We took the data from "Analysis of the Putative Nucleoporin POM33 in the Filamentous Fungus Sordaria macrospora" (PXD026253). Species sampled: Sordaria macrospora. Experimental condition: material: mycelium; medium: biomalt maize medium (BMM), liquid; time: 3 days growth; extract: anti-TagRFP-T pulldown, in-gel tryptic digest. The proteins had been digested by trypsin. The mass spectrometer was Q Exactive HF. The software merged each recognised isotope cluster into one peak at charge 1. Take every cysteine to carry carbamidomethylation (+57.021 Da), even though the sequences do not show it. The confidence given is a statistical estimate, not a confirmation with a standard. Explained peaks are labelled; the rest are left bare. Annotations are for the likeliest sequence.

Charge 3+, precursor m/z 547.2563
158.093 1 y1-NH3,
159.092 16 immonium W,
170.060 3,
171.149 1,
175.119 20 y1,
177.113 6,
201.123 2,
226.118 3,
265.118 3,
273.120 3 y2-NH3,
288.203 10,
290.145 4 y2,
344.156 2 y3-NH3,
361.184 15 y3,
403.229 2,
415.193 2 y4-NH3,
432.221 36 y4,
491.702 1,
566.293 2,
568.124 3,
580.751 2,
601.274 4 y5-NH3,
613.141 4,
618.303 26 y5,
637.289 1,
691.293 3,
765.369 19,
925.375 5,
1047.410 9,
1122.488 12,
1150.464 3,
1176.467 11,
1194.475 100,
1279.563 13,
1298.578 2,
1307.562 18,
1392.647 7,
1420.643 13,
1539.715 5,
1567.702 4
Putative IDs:
  VSSIFEEETWAADR, good, 90%
Mods: none | Cleavages seen: 5 of 13 | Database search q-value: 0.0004 | Protein match: Meiotically up-regulated gene 190 protein (SMACR_08500, A0A8S8ZN06) | Position in protein: 328-341 | Species: Sordaria macrospora